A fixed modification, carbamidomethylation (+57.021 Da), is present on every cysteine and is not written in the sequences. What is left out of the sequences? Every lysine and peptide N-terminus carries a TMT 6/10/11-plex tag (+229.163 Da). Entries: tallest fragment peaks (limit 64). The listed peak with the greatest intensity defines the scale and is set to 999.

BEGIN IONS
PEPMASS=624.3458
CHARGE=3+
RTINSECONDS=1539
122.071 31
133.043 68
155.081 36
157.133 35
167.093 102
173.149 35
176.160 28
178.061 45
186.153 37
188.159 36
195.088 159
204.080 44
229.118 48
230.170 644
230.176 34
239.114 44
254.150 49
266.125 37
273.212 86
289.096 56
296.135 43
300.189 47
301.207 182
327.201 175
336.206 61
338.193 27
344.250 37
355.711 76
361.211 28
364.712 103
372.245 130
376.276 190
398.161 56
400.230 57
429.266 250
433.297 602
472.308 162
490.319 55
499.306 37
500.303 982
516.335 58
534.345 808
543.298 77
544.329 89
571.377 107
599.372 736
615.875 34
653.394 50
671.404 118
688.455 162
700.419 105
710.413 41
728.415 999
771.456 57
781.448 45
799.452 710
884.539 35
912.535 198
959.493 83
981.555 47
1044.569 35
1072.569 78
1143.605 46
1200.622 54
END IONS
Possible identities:
* AAGAVEALCAGHTGK (confident)
Mods: only the fixed ones; Chemical formula: C74[13C]8H137N21[15N]2O24S; Calculated monoisotopic mass: 1870.0137 Da; Mass error: +1.0 ppm; Intensity explained: 87%; Bonds covered: 14 of 14; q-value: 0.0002; From protein: Protein phosphatase 6, regulatory subunit 2 (Ppp6r2, A0A0G2JV49); Protein positions: 830-844; Measured neutral mass: 1870.016 Da; Order not shown by the fragments: none
Marked peaks:
- b6+, 728.415
- b4+, 500.303
- y3+, 534.345
- b5+, 599.372
- b7+, 799.452
- intact tag, 230.170
- y2+, 433.297
- b3+, 429.266
- b8+, 912.535
- y1+, 376.276
- b1+, 301.207
- y4-H2O++, 327.201
- a4+, 472.308
- int GH, 195.088
- b2+, 372.245
- y4+, 671.404
- a5+, 571.377
- a6+, 700.419
- int GH-CO, 167.093
- a1+, 273.212
- y7+, 959.493
- b9+, 1072.569
- y5-H2O++, 355.711
- imm. C(cam), 133.043
- y4++, 336.206
- y3-H2O+, 516.335
- a7+, 771.456
- int CAG, 289.096
- b11+, 1200.622
- y4-H2O+, 653.394
- int VE, 229.118
- b10+, 1143.605
- b7-H2O+, 781.448
- int HT, 239.114
- int GHT, 296.135
- a2+, 344.250
- int AGH, 266.125
- a9+, 1044.569
- a8+, 884.539

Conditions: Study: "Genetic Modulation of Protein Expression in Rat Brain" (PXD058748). The sample was sourced from Rattus norvegicus. Experimental condition: material: whole brain. Cleavage enzyme: trypsin. The measurements used Orbitrap Fusion as the mass spectrometer and HCD for fragmentation.